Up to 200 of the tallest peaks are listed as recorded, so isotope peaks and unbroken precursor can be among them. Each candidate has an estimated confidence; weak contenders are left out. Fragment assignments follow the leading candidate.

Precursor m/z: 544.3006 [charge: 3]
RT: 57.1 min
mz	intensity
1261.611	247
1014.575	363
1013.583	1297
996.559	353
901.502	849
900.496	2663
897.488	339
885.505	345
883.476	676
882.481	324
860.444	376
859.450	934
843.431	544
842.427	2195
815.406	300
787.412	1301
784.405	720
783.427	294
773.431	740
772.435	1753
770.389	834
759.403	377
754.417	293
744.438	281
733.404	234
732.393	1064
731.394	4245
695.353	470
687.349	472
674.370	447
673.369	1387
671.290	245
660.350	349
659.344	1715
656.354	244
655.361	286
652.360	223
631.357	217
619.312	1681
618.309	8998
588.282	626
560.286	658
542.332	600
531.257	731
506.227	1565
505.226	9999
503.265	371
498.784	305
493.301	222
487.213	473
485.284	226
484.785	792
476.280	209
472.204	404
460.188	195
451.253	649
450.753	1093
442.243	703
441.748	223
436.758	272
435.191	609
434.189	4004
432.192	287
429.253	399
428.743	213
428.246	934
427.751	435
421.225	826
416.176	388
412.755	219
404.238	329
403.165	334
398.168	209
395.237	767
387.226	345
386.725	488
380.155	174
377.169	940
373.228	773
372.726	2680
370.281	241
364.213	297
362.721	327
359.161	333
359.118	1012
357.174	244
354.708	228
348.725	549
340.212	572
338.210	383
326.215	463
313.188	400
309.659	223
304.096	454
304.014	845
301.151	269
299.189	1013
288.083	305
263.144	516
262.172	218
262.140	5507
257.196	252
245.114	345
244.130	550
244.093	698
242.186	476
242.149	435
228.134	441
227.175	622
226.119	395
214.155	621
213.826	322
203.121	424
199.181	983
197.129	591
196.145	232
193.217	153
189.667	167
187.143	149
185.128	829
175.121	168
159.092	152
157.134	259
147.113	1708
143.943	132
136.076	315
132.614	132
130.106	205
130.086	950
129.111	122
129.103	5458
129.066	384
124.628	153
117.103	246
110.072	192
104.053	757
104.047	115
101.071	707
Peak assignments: 147.11 [y1 +K], 262.14 [y2 +D], 377.17 [y3 +D], 434.19 [y4 +G], 505.23 [y5 +A], 618.31 [y6 +I], 309.66 [y6^2], 731.39 [y7 +I], 859.45 [y8 +Q], 1261.61 [y12], 695.35 [y13^2 +K], 759.40 [y14^2 +K], 242.19 [b2 +IK], 370.28 [b3 +K], 214.16 [b4^2 +G], 542.33 [b5 +D], 673.37 [b6 +M], 772.44 [b7 +V], 386.73 [b7^2], 900.50 [b8 +Q], 450.75 [b8^2], 1013.58 [b9 +I], 129.10 [y1-H2O], 130.09 [y1-NH3], 244.13 [y2-H2O], 245.11 [y2-NH3], 359.16 [y3-H2O], 416.18 [y4-H2O], 487.21 [y5-H2O], 842.43 [y8-NH3], 421.23 [y8-H2O^2], 655.36 [b6-H2O], 882.48 [b8-H2O], 883.48 [b8-NH3], 441.75 [b8-H2O^2], 442.24 [b8-NH3^2], 996.56 [b9-NH3], 498.78 [b9-NH3^2], 129.07 [int AG], 157.13 [int IA-CO], 185.13 [int IA], 199.18 [int II-CO], 227.18 [int II], 228.13 [int VQ], 242.15 [int QI], 244.09 [int AGD], 257.20 [int KK], 288.08 [int GDD], 301.15 [int KGD], 304.10 [int GDM], 359.12 [int AGDD], 403.17 [int GDMV], 432.19 [int KGDM], 101.07 [Q immonium], 104.05 [M immonium], 130.11 [y1-H2O+i], 263.14 [y2+i], 387.23 [b7^2+i], 435.19 [y4+i], 451.25 [b8^2+i], 506.23 [y5+i], 619.31 [y6+i], 674.37 [b6+i], 732.39 [y7+i], 843.43 [y8-NH3+i], 901.50 [b8+i]
Candidates:
  IKKGDMVQIIAGDDK - 99%
Chemical formula: C70H123N19O23S; Monoisotopic mass: 1629.8760 Da; Explained intensity: 72%; Bonds covered: 14 of 14; Species: Helicobacter cinaedi; Residues the ladder does not order: none

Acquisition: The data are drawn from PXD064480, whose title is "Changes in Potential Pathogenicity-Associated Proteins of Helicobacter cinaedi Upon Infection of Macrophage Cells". The origin of the sample is Helicobacter cinaedi CCUG 18818 = ATCC BAA-847. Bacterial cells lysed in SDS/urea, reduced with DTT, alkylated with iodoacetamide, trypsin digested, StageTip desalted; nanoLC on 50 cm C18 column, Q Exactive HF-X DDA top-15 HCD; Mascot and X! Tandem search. Experimental condition: strain: ATCC BAA-847. The sample was digested using trypsin.